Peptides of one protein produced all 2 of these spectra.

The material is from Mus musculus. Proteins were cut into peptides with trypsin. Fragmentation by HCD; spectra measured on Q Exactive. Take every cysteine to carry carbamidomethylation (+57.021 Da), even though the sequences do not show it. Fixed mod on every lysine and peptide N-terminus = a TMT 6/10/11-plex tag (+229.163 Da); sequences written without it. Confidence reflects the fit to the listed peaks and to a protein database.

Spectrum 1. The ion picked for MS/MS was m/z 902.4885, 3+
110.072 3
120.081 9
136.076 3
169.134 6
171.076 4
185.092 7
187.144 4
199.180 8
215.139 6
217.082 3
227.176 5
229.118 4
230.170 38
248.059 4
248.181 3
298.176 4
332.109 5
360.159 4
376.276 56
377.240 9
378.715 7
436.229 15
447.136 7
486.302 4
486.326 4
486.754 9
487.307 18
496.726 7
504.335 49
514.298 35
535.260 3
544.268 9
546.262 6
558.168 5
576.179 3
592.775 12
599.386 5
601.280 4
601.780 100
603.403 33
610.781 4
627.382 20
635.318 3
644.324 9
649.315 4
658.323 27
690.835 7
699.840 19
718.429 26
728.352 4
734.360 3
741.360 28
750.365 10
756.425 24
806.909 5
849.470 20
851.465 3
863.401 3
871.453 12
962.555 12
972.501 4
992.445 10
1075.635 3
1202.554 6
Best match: FHIEN[Deamidated]TDDLTTLIIMDVQK (confident, 99%)
Fragment ions: immonium H at 110.072 | immonium F at 120.081 | internal LT-CO at 187.144 | internal LI-CO at 199.180 | internal LT at 215.139 | internal N[Deamidated]T at 217.082 | internal LI at 227.176 | internal DL at 229.118 | whole tag at 230.170 | internal N[Deamidated]TD at 332.109 | internal IMD at 360.159 | y1 at 376.276 | b1 at 377.240 | b4++ at 378.715 | b5++ at 436.229 | internal N[Deamidated]TDD at 447.136 | a2 at 486.302 | y2-H2O at 486.326 | b6++ at 486.754 | y2-NH3 at 487.307 | y2 at 504.335 | b2 at 514.298 | b7-H2O++ at 535.260 | b7++ at 544.268 | b8-H2O++ at 592.775 | a3 at 599.386 | b8++ at 601.780 | y3 at 603.403 | b3 at 627.382 | b9-H2O++ at 649.315 | b9++ at 658.323 | b10-H2O++ at 699.840 | y4 at 718.429 | b11-H2O++ at 750.365 | b4 at 756.425 | b12-H2O++ at 806.909 | y5 at 849.470 | b5 at 871.453 | y6 at 962.555 | b6 at 972.501 | y7 at 1075.635 | b8 at 1202.554

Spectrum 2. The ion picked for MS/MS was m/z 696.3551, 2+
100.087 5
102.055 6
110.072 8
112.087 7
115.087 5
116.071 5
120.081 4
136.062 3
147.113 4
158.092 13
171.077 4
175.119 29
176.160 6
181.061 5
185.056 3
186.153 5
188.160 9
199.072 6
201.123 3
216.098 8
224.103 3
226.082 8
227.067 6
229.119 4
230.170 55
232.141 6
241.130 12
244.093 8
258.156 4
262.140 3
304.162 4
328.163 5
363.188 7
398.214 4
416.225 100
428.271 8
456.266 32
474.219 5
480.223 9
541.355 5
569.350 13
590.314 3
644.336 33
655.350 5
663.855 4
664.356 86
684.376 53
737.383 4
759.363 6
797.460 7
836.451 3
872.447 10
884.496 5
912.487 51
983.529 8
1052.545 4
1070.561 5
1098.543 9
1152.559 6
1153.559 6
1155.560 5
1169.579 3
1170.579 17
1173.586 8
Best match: PEIDLDASM[Oxidation]R (confident, 99%)
Fragment ions: immonium E at 102.055 | immonium R-NH3 at 112.087 | y1-NH3 at 158.092 | y1 at 175.119 | whole tag at 230.170 | y2-CH4SO at 258.156 | y4-CH4SO at 416.225 | a2 at 428.271 | b2 at 456.266 | y4 at 480.223 | a3 at 541.355 | b3 at 569.350 | y6-CH4SO at 644.336 | precursor-CH4SO++ at 664.356 | b4 at 684.376 | y7-CH4SO at 759.363 | b5 at 797.460 | y8-CH4SO at 872.447 | a6 at 884.496 | b6 at 912.487 | b7 at 983.529 | b8-H2O at 1052.545 | b8 at 1070.561

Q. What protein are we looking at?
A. Titin (Ttn, A2ASS6).